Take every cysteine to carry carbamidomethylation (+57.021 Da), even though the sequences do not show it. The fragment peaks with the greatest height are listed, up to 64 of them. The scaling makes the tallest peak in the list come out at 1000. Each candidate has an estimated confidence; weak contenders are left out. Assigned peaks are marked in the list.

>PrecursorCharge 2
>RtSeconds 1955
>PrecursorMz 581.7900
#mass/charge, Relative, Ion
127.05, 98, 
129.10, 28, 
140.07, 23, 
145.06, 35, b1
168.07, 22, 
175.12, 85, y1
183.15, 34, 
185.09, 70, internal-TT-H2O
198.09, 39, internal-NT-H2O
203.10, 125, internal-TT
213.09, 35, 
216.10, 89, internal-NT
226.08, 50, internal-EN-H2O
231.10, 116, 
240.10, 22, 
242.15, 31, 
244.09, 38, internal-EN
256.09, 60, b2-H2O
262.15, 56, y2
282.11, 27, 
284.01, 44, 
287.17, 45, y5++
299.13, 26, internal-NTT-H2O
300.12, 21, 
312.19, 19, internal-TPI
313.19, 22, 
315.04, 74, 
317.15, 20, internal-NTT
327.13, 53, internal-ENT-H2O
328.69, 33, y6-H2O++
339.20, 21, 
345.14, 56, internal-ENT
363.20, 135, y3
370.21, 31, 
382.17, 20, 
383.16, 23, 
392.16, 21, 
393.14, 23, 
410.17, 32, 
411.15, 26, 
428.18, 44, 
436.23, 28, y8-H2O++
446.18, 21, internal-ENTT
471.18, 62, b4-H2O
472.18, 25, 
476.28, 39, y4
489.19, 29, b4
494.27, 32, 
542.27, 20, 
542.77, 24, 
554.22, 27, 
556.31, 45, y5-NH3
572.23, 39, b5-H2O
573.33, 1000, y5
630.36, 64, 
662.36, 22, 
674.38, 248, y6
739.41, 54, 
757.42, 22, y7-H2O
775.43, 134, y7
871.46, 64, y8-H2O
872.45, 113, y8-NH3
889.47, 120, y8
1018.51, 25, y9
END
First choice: (carb)-TENTTPITSR
Estimated confidence: almost certain, 99%
Theoretical neutral mass: 1161.5626 Da
Mass error: +2.5 ppm
Share of listed intensity explained: 73%
Organism: Homo sapiens
Precursor neutral mass: 1161.565 Da
Order not shown by the fragments: none

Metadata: Source organism: Homo sapiens. The peptides result from digestion with trypsin. Ion dissociation was performed by HCD.